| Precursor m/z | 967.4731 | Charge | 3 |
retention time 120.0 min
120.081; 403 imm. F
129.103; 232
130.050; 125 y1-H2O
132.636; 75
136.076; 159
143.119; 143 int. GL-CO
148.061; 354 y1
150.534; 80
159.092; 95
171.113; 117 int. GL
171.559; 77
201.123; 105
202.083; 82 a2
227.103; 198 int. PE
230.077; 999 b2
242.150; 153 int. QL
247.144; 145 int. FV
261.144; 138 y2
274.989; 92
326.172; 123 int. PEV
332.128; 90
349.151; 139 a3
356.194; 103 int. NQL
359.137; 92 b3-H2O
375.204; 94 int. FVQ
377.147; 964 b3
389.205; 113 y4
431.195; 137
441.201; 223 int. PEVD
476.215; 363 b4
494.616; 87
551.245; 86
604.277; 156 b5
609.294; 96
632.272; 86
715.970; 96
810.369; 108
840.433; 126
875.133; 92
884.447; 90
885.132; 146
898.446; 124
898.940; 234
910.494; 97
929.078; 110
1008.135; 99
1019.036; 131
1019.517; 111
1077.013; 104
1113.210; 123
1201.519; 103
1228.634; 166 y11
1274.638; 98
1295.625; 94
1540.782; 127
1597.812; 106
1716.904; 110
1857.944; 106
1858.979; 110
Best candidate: DNFVQPEVDPAAEFLAREQNQLAGLE (prob. 90%)
Elemental formula: C127H194N34O44; Calculated monoisotopic mass: 2899.3988 Da; Precursor mass error: -0.5 ppm; Intensity explained: 57%; Backbone bonds with an ion: 8 of 25; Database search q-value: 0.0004; Residues the ladder does not order: D1-N2, P6-L15, A16-L22, A23-G24

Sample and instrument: Species sampled: Trichoplusia ni. Complexes overexpressed in High Five cells, purified by HisTrap and size-exclusion chromatography; in-solution urea denaturation, DTT/IAA, digestion with trypsin, LysC or AspN (semi-specific N-terminal search); Orbitrap Exploris 480. Conditions of this sample: strain: High Five cells; material: purified recombinant human UBR4/KCMF1/CALM1 complex with copurified insect proteins; extract: HisTrap affinity and size-exclusion purification. Enzymatic digestion was performed using Asp-N. Recorded with HCD fragmentation (instrument: Orbitrap Exploris 480).